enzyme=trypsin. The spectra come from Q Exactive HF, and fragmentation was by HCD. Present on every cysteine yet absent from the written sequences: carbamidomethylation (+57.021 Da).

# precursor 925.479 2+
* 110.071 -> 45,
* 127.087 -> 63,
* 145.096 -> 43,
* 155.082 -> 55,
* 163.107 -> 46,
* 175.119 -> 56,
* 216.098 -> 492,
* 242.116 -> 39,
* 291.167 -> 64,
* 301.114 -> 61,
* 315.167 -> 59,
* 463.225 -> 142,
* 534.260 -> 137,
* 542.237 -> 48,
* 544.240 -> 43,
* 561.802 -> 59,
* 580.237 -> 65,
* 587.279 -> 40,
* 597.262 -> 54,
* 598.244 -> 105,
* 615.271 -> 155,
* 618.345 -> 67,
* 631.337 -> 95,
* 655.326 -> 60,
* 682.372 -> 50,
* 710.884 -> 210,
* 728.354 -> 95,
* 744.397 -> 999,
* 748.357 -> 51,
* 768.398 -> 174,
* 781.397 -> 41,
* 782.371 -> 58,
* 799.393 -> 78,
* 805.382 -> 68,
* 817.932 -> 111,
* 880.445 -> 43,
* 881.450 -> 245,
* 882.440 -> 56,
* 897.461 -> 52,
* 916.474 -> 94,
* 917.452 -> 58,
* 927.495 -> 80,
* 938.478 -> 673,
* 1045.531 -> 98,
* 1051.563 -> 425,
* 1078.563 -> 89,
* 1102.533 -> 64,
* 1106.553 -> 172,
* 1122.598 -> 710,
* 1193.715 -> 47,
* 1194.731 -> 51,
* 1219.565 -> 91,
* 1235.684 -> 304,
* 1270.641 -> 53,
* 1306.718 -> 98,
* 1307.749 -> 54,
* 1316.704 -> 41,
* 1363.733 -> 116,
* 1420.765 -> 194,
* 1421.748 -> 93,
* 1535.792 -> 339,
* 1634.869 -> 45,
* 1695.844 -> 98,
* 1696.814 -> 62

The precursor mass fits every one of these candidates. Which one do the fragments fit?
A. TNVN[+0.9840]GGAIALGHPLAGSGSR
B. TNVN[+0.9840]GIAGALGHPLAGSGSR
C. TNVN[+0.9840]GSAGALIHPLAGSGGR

The answer is A, TNVN[+0.9840]GGAIALGHPLAGSGSR. The counts of b and y ions that match are 28 for A, 23 for B and 12 for C.

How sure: 0.99
Peaks accounted for:
y1 175.119
y5 463.225
y6 534.260
y8 744.397
y9 881.450
y10 938.478
y11 1051.563
y12 1122.598
y12 2+ 561.802
y13 1235.684
y13 2+ 618.345
y14 1306.718
y15 1363.733
y15 2+ 682.372
y16 1420.765
y16 2+ 710.884
y17 1535.792
y17 2+ 768.398
y18 1634.869
y18 2+ 817.932
b2 216.098
b3 315.167
b6 544.240
b7 615.271
b8 728.354
b9 799.393
b12 1106.553
b14 1316.704
b7-H2O 597.262
b7-NH3 598.244
b9-NH3 782.371
a7 587.279
a12 1078.563
p-H2O 2+ 916.474
internal N[+0.9840]GGA 301.114
H immonium 110.071